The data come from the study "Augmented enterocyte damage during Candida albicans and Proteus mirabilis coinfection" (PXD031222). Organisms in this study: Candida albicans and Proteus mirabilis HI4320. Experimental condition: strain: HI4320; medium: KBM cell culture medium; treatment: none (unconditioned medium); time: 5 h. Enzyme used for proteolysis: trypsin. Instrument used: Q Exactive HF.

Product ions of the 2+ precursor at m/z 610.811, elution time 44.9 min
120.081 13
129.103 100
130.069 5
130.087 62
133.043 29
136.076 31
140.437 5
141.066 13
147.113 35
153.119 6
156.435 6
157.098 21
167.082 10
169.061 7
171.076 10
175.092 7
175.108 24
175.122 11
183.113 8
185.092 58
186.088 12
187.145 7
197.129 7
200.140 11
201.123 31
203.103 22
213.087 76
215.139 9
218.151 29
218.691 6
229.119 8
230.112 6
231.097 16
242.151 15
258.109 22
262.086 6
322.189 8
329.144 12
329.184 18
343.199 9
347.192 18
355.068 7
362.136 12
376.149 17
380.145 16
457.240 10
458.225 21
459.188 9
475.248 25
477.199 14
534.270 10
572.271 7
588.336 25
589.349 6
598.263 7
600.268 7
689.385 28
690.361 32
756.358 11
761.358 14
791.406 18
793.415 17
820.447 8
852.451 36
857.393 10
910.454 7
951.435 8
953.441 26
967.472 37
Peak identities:
y1 +K: 147.113
y2 +A: 218.151
y3 +E: 347.192
y4 +Q: 475.248
y5 +L: 588.336
y6 +T: 689.385
y7 +Y: 852.451
y8 +D: 967.472
b2 +GV: 157.098
y1-17: 130.087
y2-18: 200.140
y2-17: 201.123
y3-18: 329.184
y4-18: 457.240
y4-17: 458.225
b8-17: 857.393
a2: 129.103
internal PD-28: 185.092
internal TL-28: 187.145
internal VP: 197.129
internal PD: 213.087
internal TL: 215.139
internal QE-28: 230.112
internal LQ: 242.151
internal QE: 258.109
internal QEA: 329.144
internal TLQ: 343.199
internal DYT-18: 362.136
internal PDY: 376.149
internal DYT: 380.145
internal PDYT: 477.199
imm. Y: 136.076
First choice: GVPDYTLQEAK, almost certain
Theoretical neutral mass: 1219.6085 Da; Explained intensity: 66%; Bonds covered: 9 of 10; Protein match: Lipoprotein (PMI3448, B4F2L5); Order not fixed by the main ion series: G1-V2